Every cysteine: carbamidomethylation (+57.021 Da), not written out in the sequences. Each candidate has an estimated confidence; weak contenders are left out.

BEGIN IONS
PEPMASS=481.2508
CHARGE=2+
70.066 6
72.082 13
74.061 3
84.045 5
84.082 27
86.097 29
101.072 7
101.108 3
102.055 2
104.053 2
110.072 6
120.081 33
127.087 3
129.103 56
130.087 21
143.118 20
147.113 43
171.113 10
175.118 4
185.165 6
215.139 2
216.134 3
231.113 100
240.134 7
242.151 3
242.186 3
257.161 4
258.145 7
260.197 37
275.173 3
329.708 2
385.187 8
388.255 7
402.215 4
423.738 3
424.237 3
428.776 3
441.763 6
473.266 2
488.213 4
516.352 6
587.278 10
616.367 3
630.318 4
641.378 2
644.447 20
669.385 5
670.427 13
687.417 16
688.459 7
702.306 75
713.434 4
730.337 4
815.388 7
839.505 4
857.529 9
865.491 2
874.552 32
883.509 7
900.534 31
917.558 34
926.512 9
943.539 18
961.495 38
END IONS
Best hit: DRSEVDLK (0.80)
Precursor neutral mass: 960.487 Da
Assignments:
y1: 147.11
y2: 260.20
y7^2: 423.74
b4: 488.21
b5: 587.28
b6: 702.31
b7: 815.39
y1-H2O: 129.10
y1-NH3: 130.09
y2-H2O: 242.19
prec: 961.50
immonium V: 72.08
immonium E-H2O: 84.05
immonium K-NH3: 84.08
immonium L/I: 86.10
immonium K: 101.11
immonium E: 102.06
y7^2 13C: 424.24

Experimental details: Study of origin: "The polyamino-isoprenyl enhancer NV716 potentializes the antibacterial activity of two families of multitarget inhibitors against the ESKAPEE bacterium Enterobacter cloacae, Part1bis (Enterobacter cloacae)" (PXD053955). Source species: Enterobacter cloacae. Experimental condition: strain: ATCC 23355; material: cell lysate; extract: streptavidin enrichment of click-labelled proteins. Enzyme: trypsin. The measurements were made on Q Exactive Plus. Note that fragments of known charge are reported as if singly charged.